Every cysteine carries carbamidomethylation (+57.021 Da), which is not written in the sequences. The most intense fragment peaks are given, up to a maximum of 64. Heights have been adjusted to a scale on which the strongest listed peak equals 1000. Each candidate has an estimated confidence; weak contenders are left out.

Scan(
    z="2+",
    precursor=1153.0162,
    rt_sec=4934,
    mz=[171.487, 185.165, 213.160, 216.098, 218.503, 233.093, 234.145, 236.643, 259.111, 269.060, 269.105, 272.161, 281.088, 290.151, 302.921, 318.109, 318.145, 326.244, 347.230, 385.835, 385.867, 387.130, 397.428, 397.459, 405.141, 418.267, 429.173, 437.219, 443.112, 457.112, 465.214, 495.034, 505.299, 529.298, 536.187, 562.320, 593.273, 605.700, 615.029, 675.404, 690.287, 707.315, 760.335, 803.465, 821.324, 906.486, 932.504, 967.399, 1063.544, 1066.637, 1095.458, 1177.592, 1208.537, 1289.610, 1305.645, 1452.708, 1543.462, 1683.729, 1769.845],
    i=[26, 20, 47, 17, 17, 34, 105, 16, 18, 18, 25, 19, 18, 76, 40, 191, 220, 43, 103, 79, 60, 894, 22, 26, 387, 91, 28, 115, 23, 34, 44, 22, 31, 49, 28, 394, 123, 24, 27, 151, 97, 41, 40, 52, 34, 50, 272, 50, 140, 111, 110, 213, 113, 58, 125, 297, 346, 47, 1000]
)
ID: GN[Ammonia-loss]YSMPGYFQNMEQIGSALSK (confidence 70%); alternatively something else (confidence 30%)
Peak assignments:
y2 +SK	234.15
y3 +L	347.23
y4 +A	418.27
y5 +S	505.30
y6 +G	562.32
y7 +I	675.40
y8 +Q	803.47
y9 +E	932.50
y10 +M	1063.54
y11 +N	1177.59
y12 +Q	1305.65
y13 +F	1452.71
y16 +PGY	1769.85
b3 +GN[Ammonia-loss]Y	318.11
b4 +S	405.14
b5 +M	536.19
b4-H2O	387.13
int. GSA	216.10
int. SAL	272.16
int. PGY	318.15
int. PGYF	465.21
int. PGYFQ	593.27
int. PGYFQN	707.32

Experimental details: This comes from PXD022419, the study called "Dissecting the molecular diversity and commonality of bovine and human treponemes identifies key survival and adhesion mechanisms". Digestion was done with trypsin. Note that the instrument was Q Exactive.